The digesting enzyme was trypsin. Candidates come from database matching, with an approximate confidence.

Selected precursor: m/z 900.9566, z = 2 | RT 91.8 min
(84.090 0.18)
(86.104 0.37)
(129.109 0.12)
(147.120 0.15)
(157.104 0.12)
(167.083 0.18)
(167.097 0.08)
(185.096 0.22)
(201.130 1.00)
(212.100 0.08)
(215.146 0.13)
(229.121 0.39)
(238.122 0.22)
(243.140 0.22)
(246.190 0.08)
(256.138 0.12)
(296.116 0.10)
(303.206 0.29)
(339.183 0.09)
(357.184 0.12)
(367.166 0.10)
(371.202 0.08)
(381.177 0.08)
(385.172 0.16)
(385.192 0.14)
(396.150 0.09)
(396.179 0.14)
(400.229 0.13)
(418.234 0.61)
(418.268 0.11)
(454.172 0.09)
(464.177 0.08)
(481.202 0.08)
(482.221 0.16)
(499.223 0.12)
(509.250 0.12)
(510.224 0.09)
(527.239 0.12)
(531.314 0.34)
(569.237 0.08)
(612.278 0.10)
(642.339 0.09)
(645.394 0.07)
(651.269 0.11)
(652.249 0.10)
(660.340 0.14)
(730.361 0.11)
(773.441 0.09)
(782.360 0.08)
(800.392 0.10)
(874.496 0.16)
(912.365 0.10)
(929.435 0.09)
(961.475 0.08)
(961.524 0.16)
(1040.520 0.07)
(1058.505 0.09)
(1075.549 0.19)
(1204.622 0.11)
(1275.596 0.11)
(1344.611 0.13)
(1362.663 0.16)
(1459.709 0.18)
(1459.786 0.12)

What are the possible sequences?
DILPSAENSTLELN[+0.9840]GVK, 0.99

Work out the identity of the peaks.
ion	m/z
a2	201.130
b2	229.121
y2	246.190
y3	303.206
int. PSAE	385.172
y4	418.234
int. PSAEN	499.223
y5	531.314
y6-18	642.339
y6	660.340
y14^2	730.361
y7	773.441
y8	874.496
y9	961.524
y10-17	1058.505
y10	1075.549
y11	1204.622
y12	1275.596
y13-18	1344.611
y13	1362.663
y14	1459.709

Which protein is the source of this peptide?
Flagellar hook protein FlgE (flgE, P50610, Helicobacter pylori), residues 264 to 280.

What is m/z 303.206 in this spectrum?
m/z 303.206: y3, the last 3 residues (GVK), charge 1+.

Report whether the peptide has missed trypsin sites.
Count: 0.

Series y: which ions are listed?
y2, y3, y4, y5, y6, y7, y8, y9, y10, y11, y12, y13 and y14.